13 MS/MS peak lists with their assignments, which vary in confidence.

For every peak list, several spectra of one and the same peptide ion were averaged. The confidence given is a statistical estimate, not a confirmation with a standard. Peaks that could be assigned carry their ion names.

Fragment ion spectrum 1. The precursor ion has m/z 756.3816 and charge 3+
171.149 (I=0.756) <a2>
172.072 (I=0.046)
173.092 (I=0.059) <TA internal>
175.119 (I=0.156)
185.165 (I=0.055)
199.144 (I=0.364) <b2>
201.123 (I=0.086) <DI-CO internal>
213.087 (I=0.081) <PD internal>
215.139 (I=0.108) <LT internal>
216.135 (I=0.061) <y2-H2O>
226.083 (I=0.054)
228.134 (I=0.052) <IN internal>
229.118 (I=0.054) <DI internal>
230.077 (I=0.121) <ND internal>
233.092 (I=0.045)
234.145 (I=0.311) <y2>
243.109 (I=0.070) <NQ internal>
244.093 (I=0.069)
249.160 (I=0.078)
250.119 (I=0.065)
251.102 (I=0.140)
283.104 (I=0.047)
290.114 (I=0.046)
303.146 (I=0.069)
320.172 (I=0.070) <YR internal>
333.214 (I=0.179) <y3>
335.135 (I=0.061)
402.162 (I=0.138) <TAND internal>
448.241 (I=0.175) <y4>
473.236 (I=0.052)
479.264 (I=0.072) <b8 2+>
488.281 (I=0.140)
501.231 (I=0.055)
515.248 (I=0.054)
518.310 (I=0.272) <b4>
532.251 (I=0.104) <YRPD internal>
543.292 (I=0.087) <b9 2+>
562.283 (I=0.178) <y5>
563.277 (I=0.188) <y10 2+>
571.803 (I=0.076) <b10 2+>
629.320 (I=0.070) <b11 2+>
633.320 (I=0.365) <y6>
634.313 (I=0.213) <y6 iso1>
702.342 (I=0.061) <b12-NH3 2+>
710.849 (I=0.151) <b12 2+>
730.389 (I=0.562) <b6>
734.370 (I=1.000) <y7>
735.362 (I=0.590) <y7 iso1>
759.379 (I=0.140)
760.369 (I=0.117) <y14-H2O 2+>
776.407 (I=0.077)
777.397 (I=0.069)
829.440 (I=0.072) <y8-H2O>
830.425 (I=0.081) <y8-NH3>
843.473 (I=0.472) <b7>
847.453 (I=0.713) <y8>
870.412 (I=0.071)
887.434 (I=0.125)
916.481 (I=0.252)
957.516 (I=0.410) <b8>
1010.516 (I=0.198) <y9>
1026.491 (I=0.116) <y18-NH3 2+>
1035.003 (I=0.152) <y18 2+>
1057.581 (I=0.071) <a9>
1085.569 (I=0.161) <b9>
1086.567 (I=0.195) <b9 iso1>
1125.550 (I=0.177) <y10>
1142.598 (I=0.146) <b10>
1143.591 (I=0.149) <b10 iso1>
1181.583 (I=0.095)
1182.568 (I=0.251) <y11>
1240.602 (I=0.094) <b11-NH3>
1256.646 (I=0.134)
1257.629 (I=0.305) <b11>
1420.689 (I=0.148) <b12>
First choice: VVYRPDINQGN(+0.98)YLTANDVSK
Posterior probability: 99%

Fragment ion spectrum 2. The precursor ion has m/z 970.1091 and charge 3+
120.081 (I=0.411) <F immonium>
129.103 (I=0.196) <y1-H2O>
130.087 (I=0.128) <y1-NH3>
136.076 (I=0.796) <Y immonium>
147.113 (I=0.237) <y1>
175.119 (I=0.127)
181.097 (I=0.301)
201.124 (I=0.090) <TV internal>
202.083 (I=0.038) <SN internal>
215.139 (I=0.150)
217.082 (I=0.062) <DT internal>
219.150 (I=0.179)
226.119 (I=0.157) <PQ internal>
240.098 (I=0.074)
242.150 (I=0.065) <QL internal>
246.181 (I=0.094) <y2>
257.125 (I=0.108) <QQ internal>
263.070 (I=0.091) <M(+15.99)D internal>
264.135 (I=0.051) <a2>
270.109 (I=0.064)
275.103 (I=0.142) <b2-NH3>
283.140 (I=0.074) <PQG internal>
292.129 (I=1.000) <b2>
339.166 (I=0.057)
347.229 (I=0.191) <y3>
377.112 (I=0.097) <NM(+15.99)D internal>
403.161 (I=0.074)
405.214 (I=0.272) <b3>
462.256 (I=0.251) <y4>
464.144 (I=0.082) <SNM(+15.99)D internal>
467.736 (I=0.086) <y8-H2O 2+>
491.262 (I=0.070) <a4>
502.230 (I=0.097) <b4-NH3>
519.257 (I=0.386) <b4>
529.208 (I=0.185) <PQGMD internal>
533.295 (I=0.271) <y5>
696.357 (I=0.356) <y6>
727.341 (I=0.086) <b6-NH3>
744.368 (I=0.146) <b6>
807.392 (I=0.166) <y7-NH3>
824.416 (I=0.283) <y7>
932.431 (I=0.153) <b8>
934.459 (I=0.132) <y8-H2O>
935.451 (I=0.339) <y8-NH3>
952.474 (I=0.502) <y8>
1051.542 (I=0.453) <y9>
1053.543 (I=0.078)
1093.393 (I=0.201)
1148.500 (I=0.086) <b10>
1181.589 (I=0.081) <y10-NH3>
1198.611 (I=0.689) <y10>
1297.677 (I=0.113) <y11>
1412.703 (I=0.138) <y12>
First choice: YQLNPQGMDTSNM(+15.99)DVFVQQYADTVK
Posterior probability: 85%
Runners-up: YQLNPQGM(+15.99)DTSNMDVFVQQYADTVK (prob. 10%)
The peaks do not settle the modification site.

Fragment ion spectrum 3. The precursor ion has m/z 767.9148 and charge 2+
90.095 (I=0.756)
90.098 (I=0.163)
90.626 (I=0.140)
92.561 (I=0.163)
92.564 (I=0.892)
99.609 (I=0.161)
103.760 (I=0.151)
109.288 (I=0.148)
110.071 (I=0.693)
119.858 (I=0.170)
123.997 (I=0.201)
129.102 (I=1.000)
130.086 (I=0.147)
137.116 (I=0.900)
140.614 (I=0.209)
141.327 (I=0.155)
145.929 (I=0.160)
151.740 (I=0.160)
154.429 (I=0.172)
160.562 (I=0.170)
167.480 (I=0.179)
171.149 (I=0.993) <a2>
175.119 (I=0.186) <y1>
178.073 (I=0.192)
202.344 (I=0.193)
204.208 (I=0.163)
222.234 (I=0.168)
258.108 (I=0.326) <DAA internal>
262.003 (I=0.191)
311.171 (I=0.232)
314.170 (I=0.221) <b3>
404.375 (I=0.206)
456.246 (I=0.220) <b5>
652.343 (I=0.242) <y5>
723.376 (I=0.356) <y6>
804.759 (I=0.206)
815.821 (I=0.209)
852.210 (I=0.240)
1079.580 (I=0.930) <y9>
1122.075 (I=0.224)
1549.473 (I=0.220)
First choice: VVDAAVEKAYKGER
Posterior probability: 90%

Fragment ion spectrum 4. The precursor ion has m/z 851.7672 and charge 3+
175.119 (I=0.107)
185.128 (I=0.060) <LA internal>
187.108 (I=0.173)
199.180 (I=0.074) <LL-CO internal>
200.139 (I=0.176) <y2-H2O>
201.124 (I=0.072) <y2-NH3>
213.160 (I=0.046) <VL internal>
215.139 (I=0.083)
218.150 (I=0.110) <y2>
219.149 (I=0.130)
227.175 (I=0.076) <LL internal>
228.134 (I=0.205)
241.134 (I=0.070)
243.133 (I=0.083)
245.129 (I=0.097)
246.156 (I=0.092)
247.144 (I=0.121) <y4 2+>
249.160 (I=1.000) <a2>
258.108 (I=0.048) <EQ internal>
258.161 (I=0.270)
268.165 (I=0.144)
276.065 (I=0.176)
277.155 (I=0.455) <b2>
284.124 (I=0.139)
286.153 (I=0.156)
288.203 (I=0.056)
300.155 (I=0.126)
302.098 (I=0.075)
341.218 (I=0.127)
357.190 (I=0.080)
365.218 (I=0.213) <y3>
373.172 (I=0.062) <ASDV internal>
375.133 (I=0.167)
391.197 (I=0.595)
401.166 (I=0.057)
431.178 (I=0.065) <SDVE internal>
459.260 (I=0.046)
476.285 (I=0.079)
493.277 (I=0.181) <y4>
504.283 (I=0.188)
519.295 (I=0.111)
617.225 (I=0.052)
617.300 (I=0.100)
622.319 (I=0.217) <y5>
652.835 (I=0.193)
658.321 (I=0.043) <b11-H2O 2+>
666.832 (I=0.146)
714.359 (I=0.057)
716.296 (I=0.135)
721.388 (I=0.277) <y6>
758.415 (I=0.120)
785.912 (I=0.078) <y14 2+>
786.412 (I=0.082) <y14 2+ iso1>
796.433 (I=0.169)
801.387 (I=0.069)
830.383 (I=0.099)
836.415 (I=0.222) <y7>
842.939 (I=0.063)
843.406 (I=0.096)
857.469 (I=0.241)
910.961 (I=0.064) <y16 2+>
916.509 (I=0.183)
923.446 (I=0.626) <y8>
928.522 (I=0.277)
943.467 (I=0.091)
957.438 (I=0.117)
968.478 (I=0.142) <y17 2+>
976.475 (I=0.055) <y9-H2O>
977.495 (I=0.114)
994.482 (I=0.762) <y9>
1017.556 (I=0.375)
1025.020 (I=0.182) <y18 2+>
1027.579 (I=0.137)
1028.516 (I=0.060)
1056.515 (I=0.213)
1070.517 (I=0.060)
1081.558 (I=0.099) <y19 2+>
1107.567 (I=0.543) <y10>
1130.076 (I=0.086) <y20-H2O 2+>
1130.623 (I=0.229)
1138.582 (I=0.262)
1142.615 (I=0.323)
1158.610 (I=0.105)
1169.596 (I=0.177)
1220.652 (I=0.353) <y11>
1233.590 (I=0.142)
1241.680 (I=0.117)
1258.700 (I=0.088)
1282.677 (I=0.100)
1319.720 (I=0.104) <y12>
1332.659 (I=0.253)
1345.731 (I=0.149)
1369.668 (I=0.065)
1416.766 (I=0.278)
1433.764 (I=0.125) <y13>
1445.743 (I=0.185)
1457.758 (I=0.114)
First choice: YLN(+0.98)LLDYSHNVLLASDVEQFAK
Posterior probability: 95%
Runners-up: YLNLLDYSHN(+0.98)VLLASDVEQFAK (prob. 5%)
The peaks do not settle the modification site.

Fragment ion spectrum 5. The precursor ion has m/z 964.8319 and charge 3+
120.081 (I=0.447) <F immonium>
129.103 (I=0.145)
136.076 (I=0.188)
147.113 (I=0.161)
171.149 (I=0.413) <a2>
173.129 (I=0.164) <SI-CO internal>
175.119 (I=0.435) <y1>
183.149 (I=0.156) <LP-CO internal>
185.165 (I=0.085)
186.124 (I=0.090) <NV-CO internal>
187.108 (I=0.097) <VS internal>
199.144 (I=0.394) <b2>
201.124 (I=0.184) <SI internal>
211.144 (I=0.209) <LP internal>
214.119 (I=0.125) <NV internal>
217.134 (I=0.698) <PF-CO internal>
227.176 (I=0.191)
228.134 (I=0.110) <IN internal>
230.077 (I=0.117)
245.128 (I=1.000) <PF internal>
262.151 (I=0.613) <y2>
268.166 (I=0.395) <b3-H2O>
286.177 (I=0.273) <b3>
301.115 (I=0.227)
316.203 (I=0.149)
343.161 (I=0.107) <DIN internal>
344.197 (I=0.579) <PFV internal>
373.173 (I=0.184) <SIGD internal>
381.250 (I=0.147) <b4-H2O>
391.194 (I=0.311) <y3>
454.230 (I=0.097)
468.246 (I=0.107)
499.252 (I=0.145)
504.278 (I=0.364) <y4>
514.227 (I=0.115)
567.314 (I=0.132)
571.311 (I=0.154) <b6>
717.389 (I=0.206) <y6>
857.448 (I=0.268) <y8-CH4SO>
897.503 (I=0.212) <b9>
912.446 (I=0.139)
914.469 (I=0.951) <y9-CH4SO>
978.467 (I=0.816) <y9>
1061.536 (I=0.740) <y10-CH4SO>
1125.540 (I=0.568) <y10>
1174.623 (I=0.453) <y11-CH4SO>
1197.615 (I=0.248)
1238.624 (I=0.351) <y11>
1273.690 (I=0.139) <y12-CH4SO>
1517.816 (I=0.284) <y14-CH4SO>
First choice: VVSIGDINVAN(+0.98)DLPFVLFGGM(+15.99)NVLESR
Posterior probability: 85%
Runners-up: VVSIGDIN(+0.98)VANDLPFVLFGGM(+15.99)NVLESR (prob. 5%)
The peaks do not settle the modification site.

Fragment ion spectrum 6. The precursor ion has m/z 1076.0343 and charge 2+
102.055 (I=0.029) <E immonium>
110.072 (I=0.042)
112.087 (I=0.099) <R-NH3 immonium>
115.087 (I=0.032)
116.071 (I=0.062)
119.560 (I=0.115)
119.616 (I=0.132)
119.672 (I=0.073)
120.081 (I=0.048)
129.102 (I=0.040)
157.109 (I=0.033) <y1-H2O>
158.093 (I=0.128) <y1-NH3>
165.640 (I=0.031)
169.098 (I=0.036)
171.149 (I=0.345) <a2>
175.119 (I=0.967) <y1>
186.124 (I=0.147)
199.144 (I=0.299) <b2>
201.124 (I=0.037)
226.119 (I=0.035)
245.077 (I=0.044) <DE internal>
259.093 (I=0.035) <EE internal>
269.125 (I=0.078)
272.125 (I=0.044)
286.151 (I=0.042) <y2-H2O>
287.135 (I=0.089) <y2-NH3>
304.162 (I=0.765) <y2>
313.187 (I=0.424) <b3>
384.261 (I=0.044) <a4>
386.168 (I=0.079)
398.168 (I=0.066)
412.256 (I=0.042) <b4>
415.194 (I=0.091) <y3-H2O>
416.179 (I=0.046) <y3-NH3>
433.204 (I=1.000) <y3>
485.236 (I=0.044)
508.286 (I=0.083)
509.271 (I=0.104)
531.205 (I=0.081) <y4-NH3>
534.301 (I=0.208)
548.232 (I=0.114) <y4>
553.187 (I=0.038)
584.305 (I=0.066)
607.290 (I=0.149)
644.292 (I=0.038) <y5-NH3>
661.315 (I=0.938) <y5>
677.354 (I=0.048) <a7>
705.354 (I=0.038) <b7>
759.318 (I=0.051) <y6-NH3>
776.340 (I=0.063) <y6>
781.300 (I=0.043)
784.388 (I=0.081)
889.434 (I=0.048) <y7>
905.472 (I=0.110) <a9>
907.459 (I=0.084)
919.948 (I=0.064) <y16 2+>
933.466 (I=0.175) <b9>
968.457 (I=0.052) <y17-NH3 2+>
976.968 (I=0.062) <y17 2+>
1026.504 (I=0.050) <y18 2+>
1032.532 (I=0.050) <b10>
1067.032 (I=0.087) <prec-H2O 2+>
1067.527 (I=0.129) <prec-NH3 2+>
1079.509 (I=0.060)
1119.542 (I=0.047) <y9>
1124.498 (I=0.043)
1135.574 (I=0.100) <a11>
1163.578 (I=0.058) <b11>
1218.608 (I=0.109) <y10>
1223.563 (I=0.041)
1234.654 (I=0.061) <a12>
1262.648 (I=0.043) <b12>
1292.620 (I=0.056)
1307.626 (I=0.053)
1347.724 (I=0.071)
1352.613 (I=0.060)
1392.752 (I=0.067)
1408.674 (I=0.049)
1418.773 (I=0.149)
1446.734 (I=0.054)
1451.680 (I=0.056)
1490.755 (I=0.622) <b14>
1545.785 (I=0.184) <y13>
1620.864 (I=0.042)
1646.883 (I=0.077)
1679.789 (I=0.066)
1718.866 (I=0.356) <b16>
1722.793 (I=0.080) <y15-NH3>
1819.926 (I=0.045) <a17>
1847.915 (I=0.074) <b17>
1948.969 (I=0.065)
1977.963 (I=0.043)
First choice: VVNVGDVVEVMVLDIDEER and a sodium ion in place of a proton (+21.982 Da), position not fixed by the fragments
Posterior probability: 99%

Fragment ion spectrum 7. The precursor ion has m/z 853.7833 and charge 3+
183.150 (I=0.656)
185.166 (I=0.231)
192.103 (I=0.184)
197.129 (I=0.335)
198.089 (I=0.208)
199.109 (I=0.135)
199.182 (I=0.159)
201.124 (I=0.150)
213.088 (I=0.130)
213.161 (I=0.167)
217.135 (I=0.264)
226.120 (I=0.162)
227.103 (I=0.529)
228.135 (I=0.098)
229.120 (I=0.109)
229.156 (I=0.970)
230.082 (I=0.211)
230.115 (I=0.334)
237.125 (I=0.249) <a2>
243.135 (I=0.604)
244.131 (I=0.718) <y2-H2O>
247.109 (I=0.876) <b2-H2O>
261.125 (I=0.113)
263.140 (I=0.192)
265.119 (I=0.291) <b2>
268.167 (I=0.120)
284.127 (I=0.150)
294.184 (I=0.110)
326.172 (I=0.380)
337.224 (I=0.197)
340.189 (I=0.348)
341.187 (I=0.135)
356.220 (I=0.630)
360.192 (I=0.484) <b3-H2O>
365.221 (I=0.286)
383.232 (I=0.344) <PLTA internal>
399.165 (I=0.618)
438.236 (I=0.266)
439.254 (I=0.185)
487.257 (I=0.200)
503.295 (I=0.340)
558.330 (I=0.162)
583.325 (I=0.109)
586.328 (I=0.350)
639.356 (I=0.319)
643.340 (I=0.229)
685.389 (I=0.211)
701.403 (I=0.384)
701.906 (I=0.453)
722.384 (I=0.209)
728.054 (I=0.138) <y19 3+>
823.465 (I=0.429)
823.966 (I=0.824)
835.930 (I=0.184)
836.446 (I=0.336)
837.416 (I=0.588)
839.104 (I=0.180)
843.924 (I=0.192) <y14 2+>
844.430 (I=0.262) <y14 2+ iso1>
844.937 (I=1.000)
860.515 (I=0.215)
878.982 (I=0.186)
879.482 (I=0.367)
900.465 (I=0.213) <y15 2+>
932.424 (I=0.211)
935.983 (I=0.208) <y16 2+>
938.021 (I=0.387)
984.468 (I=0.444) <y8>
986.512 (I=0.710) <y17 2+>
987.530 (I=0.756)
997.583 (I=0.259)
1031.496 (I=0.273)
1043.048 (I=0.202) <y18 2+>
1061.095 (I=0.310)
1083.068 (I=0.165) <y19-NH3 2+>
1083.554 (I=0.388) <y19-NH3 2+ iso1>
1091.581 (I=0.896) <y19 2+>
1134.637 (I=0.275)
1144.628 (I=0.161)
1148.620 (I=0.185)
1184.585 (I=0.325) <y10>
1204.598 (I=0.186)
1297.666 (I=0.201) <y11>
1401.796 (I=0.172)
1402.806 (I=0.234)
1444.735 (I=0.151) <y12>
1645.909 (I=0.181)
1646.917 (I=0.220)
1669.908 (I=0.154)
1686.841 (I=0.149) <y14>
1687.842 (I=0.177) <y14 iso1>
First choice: YTLPLTAINQFLTVGGEWRHDK
Posterior probability: 99%

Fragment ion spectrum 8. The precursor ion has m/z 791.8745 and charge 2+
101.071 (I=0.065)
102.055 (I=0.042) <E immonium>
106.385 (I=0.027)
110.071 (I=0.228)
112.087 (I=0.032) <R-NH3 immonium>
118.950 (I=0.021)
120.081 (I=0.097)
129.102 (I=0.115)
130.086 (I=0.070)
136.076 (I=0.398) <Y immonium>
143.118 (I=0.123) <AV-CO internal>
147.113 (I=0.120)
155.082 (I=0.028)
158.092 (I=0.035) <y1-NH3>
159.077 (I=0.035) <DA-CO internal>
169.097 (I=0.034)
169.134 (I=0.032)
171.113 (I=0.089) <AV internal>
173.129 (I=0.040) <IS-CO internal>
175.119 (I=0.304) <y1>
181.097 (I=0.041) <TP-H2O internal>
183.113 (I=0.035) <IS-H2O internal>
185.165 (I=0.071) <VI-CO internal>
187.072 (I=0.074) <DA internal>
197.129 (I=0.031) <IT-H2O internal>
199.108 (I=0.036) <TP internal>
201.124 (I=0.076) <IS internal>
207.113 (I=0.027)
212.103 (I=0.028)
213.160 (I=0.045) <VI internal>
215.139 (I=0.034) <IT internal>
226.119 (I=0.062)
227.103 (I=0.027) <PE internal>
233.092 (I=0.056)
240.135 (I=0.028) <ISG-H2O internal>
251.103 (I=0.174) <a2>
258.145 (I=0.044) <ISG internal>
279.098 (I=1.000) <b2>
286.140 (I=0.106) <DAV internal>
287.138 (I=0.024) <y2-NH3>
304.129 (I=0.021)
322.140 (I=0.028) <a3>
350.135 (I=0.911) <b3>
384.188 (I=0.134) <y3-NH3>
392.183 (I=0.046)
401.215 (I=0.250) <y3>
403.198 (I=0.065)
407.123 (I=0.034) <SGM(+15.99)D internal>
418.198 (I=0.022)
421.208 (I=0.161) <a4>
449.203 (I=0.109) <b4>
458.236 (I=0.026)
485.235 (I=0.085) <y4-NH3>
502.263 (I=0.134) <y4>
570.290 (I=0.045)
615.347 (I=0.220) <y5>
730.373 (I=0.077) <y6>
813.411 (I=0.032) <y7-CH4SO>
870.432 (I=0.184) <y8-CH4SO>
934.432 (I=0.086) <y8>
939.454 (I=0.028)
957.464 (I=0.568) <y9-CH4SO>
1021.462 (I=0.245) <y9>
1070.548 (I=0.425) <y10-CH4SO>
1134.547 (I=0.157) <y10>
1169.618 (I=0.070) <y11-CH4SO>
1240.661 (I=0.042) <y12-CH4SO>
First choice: YDAVISGM(+15.99)DITPER
Posterior probability: 99%

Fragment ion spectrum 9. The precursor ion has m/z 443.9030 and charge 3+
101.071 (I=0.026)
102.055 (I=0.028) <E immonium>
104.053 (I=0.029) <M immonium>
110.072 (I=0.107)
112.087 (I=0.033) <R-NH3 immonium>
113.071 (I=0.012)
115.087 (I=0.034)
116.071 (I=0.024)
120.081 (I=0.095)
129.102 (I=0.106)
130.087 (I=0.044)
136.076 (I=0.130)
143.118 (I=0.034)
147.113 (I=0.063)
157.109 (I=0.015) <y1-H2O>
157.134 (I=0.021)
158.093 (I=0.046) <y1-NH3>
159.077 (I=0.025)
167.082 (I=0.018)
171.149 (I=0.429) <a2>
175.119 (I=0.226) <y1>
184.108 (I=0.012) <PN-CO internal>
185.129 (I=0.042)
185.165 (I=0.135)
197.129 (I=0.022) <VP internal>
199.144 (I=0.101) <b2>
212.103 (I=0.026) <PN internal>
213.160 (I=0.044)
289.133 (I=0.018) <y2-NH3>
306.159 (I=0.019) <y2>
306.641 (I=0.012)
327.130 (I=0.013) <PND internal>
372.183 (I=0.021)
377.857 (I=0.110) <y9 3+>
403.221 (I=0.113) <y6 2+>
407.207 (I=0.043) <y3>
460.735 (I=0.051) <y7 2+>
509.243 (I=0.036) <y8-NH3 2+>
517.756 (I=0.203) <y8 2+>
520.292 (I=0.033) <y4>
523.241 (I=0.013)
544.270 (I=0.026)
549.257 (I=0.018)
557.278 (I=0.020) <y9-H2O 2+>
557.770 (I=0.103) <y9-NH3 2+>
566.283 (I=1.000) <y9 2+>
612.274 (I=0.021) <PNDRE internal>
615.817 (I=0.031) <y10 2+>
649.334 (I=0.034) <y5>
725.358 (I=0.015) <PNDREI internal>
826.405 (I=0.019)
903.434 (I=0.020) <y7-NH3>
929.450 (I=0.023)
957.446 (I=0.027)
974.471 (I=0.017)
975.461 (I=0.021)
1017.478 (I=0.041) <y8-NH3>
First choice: VVPNDREITMR
Posterior probability: 99%

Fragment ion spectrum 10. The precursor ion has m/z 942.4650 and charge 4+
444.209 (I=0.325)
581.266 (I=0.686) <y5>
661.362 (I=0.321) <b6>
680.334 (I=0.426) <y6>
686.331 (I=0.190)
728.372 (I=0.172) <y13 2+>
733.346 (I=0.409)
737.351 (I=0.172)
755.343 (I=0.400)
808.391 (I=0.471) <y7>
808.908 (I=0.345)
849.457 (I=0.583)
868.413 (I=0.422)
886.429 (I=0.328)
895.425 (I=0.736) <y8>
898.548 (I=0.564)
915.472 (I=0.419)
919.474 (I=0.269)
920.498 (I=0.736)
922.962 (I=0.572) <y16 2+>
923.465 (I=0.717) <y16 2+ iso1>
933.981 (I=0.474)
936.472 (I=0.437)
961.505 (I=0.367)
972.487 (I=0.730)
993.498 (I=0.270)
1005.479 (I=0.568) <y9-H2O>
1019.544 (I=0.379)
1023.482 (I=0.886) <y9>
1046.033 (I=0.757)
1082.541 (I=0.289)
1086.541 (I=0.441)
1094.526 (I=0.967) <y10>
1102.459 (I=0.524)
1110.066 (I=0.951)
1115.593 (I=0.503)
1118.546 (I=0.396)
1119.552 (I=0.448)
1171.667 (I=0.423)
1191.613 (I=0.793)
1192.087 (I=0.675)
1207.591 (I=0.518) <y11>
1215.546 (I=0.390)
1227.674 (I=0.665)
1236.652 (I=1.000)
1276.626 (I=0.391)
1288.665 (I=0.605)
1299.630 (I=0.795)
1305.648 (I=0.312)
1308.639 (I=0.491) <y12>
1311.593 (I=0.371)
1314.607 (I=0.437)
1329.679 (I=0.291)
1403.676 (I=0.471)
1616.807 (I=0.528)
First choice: YLLDGVIALVDAVHADEQM(+15.99)NQFTIAQSQVGYADR
Posterior probability: 90%

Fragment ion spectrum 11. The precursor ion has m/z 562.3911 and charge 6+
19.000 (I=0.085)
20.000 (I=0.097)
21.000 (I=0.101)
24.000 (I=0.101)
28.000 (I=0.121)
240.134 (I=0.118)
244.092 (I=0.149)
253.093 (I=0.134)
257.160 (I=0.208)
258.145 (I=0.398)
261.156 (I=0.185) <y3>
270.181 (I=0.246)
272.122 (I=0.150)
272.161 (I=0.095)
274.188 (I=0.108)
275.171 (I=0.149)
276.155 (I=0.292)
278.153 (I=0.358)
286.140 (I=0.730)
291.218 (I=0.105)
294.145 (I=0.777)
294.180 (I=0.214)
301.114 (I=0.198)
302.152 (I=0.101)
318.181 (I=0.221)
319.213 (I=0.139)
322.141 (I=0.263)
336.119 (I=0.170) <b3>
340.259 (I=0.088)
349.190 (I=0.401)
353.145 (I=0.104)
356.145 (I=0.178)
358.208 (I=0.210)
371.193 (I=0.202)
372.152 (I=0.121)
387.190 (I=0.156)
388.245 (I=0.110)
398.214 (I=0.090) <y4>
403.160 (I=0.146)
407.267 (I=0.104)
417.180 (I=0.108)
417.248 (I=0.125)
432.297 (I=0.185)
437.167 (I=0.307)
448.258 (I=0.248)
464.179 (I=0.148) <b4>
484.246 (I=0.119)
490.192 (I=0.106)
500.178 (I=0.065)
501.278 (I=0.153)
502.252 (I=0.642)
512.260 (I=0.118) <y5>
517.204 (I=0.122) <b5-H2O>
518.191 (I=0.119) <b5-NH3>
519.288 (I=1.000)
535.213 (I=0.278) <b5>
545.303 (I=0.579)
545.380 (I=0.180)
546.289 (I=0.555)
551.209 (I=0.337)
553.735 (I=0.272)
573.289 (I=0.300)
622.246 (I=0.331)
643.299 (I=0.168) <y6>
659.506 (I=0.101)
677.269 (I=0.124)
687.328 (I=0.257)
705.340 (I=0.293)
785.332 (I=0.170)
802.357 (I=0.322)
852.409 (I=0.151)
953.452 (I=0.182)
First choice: YGDQAMAGMDHSQMMGHMGHGNMNHMNHGGK
Posterior probability: 60%

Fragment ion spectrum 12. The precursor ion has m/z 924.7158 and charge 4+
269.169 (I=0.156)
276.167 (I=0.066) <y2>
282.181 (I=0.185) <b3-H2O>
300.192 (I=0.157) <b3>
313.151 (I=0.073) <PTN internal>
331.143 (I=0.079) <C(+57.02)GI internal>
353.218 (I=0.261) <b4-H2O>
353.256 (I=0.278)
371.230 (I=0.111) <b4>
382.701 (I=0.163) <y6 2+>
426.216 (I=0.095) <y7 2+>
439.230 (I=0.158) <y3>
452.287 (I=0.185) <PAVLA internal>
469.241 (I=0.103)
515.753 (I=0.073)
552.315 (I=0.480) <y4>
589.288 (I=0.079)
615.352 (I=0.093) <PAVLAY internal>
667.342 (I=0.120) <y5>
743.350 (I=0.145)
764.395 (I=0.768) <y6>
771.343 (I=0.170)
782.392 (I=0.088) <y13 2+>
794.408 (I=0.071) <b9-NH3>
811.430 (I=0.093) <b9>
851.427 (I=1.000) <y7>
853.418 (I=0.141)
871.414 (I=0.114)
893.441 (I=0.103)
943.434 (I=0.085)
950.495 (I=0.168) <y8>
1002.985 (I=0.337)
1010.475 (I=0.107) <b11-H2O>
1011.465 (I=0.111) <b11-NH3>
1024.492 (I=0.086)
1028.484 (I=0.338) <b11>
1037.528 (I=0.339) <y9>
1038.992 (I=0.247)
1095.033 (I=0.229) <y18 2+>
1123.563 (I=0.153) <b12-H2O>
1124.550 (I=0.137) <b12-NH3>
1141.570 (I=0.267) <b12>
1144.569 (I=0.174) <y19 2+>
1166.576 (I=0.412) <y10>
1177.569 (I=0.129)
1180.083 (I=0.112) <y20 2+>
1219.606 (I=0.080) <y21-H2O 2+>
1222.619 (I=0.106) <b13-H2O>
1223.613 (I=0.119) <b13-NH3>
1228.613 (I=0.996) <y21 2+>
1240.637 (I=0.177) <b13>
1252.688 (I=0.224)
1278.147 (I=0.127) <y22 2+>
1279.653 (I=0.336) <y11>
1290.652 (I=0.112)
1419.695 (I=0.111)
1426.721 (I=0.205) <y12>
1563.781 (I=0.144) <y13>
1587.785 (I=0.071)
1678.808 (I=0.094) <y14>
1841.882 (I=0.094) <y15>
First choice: VVTAPTNGAC(+57.02)GIVPAVLAYYDHFIESVSPDIYTR
Posterior probability: 99%

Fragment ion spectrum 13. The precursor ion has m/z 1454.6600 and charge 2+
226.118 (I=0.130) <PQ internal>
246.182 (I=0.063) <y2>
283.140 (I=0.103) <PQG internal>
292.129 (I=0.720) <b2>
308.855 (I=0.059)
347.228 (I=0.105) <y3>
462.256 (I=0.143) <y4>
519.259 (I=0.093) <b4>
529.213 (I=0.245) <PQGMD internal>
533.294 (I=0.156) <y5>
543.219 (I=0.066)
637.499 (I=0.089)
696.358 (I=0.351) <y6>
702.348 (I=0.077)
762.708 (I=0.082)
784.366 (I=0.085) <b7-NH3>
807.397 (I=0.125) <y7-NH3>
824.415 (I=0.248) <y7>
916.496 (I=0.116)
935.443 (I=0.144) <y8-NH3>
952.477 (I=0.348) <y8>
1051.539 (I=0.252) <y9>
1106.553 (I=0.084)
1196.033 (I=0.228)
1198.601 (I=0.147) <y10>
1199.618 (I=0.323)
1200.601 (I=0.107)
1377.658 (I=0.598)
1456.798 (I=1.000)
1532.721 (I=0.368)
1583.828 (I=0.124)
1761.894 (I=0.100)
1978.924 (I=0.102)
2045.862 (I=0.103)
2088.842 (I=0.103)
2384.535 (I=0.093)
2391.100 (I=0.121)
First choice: YQLNPQGMDTSNM(+15.99)DVFVQQYADTVK
Posterior probability: 60%
Runners-up: YQLNPQGM(+15.99)DTSNMDVFVQQYADTVK (prob. 30%)
The peaks do not settle the modification site.

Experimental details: Organism of origin: Escherichia coli. Fragmented using HCD.